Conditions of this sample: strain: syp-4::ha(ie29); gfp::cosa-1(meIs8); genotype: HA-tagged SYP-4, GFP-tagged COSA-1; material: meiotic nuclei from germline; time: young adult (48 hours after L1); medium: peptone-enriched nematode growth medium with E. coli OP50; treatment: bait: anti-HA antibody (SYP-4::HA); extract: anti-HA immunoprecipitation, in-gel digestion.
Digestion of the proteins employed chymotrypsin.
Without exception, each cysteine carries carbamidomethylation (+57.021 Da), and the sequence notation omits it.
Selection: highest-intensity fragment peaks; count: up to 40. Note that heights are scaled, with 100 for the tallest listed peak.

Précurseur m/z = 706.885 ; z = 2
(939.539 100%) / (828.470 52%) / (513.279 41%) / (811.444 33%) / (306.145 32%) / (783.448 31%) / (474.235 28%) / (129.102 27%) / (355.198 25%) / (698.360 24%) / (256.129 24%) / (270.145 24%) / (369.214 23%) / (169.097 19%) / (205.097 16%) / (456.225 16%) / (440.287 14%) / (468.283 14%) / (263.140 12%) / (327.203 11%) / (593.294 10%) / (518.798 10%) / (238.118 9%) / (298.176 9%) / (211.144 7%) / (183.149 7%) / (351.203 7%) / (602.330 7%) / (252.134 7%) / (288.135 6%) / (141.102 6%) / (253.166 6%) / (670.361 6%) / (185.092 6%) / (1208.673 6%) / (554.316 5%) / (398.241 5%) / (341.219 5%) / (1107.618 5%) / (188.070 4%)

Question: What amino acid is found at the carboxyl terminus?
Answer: W = tryptophan.

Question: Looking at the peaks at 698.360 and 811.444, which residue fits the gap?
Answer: Taking the difference yields 113.084, in agreement with leucine or isoleucine (L/I), residue mass 113.084.

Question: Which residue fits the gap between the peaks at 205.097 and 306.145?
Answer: gap=101.048; residue=threonine (T); residue mass=101.048

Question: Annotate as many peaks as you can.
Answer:
ion	m/z
y1	205.097
y2	306.145
y4	474.235
y5	602.330
b5	513.279
b7	698.360
b8	811.444
b9	939.539
b10^2	518.798
b11	1107.618
b11^2	554.316
b12	1208.673
y2-H2O	288.135
y4-H2O	456.225
b2-NH3	253.166
a7	670.361
a8	783.448
int(PA-CO)	141.102
int(PA)	169.097
int(PAT-H2O)	252.134
int(PAT)	270.145
int(KPAT)	398.241

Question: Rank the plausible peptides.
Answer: IRGADGQLKPATW (99%)

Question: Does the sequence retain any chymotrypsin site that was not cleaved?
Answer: The number of missed sites is 1: after L8.

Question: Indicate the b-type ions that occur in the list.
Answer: b5, b7, b8, b9, b10, b11 and b12.

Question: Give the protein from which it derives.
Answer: NADH-ubiquinone oxidoreductase 75 kDa subunit, mitochondrial (nuo-5, Q9N4Y8), residues 310 to 322.

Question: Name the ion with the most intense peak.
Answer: At m/z 939.539 the ion is b9, which denotes the first 9 residues (IRGADGQLK), charge 1+.